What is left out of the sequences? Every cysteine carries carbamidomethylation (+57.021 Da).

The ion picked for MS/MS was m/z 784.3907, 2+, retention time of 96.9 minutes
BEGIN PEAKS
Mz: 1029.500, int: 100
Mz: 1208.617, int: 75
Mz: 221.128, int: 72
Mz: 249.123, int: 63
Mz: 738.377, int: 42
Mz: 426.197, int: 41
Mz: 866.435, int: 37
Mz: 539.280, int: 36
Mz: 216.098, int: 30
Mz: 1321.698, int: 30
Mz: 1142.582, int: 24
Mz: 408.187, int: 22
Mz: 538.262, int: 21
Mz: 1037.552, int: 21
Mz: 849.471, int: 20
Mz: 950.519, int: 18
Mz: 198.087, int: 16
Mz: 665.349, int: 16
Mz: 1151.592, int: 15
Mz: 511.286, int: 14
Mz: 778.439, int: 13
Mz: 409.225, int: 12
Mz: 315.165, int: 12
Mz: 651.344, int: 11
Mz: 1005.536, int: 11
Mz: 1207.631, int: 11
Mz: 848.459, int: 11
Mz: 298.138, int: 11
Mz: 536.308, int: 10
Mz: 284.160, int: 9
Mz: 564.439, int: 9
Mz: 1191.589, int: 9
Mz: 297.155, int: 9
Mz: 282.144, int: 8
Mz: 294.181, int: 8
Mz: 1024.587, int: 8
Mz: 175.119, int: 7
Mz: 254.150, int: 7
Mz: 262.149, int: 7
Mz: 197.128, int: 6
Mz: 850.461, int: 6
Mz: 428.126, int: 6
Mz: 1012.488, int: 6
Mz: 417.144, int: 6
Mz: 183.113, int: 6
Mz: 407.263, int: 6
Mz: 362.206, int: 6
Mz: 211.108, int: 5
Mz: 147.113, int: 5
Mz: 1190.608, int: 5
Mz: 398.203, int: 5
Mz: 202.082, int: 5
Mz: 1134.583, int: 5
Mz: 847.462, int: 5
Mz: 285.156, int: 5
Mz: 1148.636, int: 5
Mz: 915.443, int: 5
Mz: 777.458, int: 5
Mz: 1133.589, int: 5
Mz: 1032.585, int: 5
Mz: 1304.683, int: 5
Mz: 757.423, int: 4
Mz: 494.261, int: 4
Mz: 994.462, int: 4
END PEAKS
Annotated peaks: 175.119: y1 +R | 262.149: y2 +S | 409.225: y3 +F | 538.262: y4 +E | 651.344: y5 +I | 738.377: y6 +S | 866.435: y7 +Q | 1029.500: y8 +Y | 1142.582: y9 +I | 211.108: b2 +[-17.0265]-QV | 298.138: b3 +S | 426.197: b4 +Q | 539.280: b5 +I | 408.187: b4-H2O | 183.113: a2 | 398.203: a4 | 511.286: a5 | 297.155: internal VSQ-H2O | 315.165: internal VSQ
Putative peptide: [-17.0265]-QVSQIYQSIEFSR
Probability correct: 0.99
Monoisotopic mass: 1566.7678 Da | Bond coverage: 11 of 12 | Protein match: Eukaryotic translation initiation factor 3 subunit A (EIF3A, Q14152) | Position in protein: 442-454 | Order taken from the database: Q1-V2

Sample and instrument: In terms of species, the sample is from Homo sapiens. Sample conditions: strain: NB4; material: cells; medium: RPMI-1640; method: label-free nanoLC-MS/MS, Q Exactive, Top10 HCD. The experiment used HCD for fragmentation.